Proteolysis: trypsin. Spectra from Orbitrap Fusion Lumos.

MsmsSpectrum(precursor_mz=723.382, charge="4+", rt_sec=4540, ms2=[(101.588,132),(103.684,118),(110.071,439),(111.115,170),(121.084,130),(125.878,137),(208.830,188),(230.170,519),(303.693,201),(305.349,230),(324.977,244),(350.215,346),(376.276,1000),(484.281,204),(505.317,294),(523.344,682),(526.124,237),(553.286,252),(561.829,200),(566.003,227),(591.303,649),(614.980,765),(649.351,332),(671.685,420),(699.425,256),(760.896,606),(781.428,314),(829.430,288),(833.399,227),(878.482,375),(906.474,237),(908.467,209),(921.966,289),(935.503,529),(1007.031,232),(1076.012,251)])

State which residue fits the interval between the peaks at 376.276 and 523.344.
The match is phenylalanine (F): gap 147.068, residue mass 147.068.

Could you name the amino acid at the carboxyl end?
K, that is, lysine.

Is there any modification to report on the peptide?
Yes. On the peptide: a TMT 6/10/11-plex tag on the N-terminus, a TMT 6/10/11-plex tag on K8 and a TMT 6/10/11-plex tag on K20.

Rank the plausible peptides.
(tmt)-ASFNHFDK(tmt)DHGGALGPEEFK(tmt) [99%]

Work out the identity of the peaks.
y1 376.276, b13+++ 614.980, y2 523.344, b12+++ 591.303, b9++ 760.896, y6 935.503, cleaved tag 230.170, imm H 110.071, b15+++ 671.685, y5 878.482, b4 649.351, y4 781.428, b13++ 921.966, b10++ 829.430, b10+++ 553.286

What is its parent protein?
Actinin alpha 4 (ACTN4, A0ABI8AA22), residues 885 to 904.

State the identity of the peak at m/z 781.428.
That peak, m/z 781.428, is y4: the last 4 residues (EEFK), charge 1+.

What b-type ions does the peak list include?
b4, b9, b10, b12, b13 and b15.

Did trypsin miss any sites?
1, after K8.